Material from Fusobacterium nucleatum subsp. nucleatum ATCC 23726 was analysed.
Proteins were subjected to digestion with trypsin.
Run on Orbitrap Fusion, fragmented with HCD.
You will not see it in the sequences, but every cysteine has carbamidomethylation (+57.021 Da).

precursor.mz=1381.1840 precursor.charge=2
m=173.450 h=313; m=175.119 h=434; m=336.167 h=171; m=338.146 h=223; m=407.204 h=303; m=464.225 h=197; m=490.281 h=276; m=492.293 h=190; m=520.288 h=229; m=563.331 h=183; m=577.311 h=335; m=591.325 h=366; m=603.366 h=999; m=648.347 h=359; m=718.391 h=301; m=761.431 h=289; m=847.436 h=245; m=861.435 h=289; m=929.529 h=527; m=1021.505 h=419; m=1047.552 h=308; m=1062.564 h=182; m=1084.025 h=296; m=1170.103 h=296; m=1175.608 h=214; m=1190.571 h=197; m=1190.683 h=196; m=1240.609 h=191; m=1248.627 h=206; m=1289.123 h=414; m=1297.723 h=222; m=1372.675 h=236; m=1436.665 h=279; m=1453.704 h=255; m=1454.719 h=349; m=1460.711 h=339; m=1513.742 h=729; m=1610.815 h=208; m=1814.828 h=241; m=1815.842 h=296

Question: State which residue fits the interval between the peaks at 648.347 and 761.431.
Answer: The gap equals 113.084 and corresponds to leucine or isoleucine (L/I), which has a residue mass of 113.084.

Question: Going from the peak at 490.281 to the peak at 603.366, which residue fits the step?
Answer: The gap is 113.085, which matches leucine or isoleucine (L/I), residue mass 113.084.

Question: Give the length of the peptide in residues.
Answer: Its length is 27 residues.

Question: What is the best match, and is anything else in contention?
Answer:
1. IAPTHAGISVGEDGGSHQSIEDIALMR, probability 99%

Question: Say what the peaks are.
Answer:
175.119,y(1)
490.281,y(4)
603.366,y(5)
718.391,y(6)
847.436,y(7)
1047.552,y(9)
1175.608,y(10)
1513.742,y(14)
1814.828,y(17)
1289.123,y(25)^2+
520.288,b(5)
591.325,b(6)
648.347,b(7)
761.431,b(8)
1248.627,b(13)
929.529,b(10)-H2O
492.293,a(5)
563.331,a(6)
1372.675,parent-NH3^2+
336.167,internal PTH
407.204,internal APTH
464.225,internal PTHAG
577.311,internal PTHAGI
1815.842,y(17) 13C

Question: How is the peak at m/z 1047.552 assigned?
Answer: The signal at m/z 1047.552 is annotated y(9): the last 9 residues (SIEDIALMR), charge 1+.

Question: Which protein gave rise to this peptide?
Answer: Transketolase, pyridine binding domain protein (tkt2, D5RFZ1), residues 102 to 128.

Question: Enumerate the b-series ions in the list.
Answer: b5, b6, b7, b8 and b13.

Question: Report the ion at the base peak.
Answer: It is y(5) at m/z 603.366: the last 5 residues (IALMR), charge 1+.